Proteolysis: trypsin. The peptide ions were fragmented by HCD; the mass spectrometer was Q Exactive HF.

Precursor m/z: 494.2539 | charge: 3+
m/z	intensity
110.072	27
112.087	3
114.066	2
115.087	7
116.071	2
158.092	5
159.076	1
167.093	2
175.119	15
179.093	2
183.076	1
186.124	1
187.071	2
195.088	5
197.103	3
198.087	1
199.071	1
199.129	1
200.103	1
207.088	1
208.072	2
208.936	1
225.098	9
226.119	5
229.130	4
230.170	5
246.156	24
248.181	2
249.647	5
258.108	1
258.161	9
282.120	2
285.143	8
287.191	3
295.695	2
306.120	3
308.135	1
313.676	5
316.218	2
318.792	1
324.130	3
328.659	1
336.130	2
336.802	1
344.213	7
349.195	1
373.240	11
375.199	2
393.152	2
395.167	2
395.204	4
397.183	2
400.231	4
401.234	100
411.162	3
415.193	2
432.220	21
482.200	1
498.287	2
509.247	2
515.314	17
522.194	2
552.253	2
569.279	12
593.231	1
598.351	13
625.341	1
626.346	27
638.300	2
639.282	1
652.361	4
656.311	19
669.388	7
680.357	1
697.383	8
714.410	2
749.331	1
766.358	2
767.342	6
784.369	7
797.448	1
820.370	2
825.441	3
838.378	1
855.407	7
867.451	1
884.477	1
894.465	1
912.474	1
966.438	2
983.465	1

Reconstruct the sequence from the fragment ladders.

The uncharged mass of the precursor at m/z 494.2539 (3+) is 1479.740 Da.

y series, reading in from the C-terminus, initial value water plus a proton (19.018):
y1 175.119: +156.101 = R
y2 246.156: +71.037 = A
y3 375.199: +129.043 = E
y4 432.220: +57.021 = G
y5 569.279: +137.059 = H
y6 656.311: +87.032 = S
y7 784.369: +128.058 = Q
y8 855.407: +71.038 = A
y9 983.465: +128.058 = Q
The gap from the last y ion to the whole peptide (MH+) is 497.28, which corresponds to possibly H + M, after taking off the terminal +229.16

b series | from N-terminus | start H+ (1.007):
b1 287.191: +286.184 = G with the terminal +229.16
b2 344.213: +57.022 = G
b3 401.234: +57.021 = G
b4 498.287: +97.053 = P
b5 626.346: +128.059 = Q
b6 697.383: +71.037 = A
b7 825.441: +128.058 = Q
b8 912.474: +87.033 = S

Spectrum assigned to [TMT6plex]-GGGPQAQSHGEAR (calc. 1479.738 Da).

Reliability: 99%
Annotation:
- imm H, 110.072
- imm R-NH3, 112.087
- y1-NH3, 158.092
- internal GE-CO, 159.076
- internal HG-CO, 167.093
- y1, 175.119
- internal GE, 187.071
- internal HG, 195.088
- internal SH-CO, 197.103
- internal QA, 200.103
- internal SH-H2O, 207.088
- internal SH, 225.098
- internal PQ, 226.119
- y2-NH3, 229.130
- whole tag, 230.170
- y2, 246.156
- internal GEA, 258.108
- internal SHG, 282.120
- y5^2, 285.143
- b1, 287.191
- internal HGE-H2O, 306.120
- a2, 316.218
- internal HGE, 324.130
- y6^2, 328.659
- b2, 344.213
- a3, 373.240
- y3, 375.199
- internal HGEA, 395.167
- b3, 401.234
- internal SHGE, 411.162
- y4-NH3, 415.193
- y4, 432.220
- b4, 498.287
- y5-NH3, 552.253
- y5, 569.279
- a5, 598.351
- b5, 626.346
- y6-H2O, 638.300
- y6-NH3, 639.282
- y6, 656.311
- a6, 669.388
- b6-NH3, 680.357
- b6, 697.383
- y7-H2O, 766.358
- y7-NH3, 767.342
- y7, 784.369
- a7, 797.448
- b7, 825.441
- y8-NH3, 838.378
- y8, 855.407
- a8, 884.477
- b8-H2O, 894.465
- b8, 912.474
- y9-NH3, 966.438
- y9, 983.465